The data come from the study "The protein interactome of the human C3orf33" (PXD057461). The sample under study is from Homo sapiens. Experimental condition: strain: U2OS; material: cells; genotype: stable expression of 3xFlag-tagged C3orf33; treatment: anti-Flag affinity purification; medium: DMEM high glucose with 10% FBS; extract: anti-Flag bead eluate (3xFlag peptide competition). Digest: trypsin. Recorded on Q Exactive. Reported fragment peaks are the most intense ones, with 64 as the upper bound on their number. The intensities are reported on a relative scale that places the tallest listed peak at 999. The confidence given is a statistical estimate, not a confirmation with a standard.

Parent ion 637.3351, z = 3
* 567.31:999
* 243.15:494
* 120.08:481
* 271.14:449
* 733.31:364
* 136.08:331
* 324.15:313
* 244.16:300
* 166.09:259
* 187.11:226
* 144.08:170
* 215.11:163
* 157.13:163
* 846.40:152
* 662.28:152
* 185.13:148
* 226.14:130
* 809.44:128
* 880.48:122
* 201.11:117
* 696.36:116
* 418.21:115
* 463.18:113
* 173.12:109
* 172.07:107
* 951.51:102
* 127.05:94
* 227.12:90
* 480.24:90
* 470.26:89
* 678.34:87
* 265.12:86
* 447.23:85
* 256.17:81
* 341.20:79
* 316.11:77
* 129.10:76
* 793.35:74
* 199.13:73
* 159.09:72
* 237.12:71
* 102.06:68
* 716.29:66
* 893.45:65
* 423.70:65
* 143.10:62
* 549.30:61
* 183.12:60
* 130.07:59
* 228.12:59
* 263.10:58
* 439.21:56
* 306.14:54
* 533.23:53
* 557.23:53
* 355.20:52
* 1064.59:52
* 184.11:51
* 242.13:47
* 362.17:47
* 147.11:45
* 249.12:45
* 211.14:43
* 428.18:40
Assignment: (+57.02)-NVFDEAILAALEPPEPK (prob. 0.85)
Mods: carbamidomethylation on the N-terminus | Theoretical neutral mass: 1908.9833 Da | Backbone bonds with an ion: 15 of 16 | From protein: Cell division control protein 42 homolog (CDC42, P60953) | Stretches of unproven order: P14-E15
Fragment assignments: 102.06 imm. E, 120.08 imm. F, 129.10 y1-H2O, 144.08 a1, 147.11 y1, 157.13 internal AI-CO, 172.07 b1, 185.13 internal AI, 227.12 y4-NH3++, 243.15 a2, 244.16 y2, 256.17 internal LAA, 263.10 internal FD, 271.14 b2, 306.14 internal EPP-H2O, 316.11 internal DEA, 324.15 internal EPP, 355.20 y3-H2O, 362.17 internal VFD, 418.21 b3, 470.26 y4, 533.23 b4, 549.30 y5-H2O, 567.31 y5, 662.28 b5, 678.34 y6-H2O, 696.36 y6, 716.29 b6-NH3, 733.31 b6, 809.44 y7, 846.40 b7, 880.48 y8, 951.51 y9, 1064.59 y10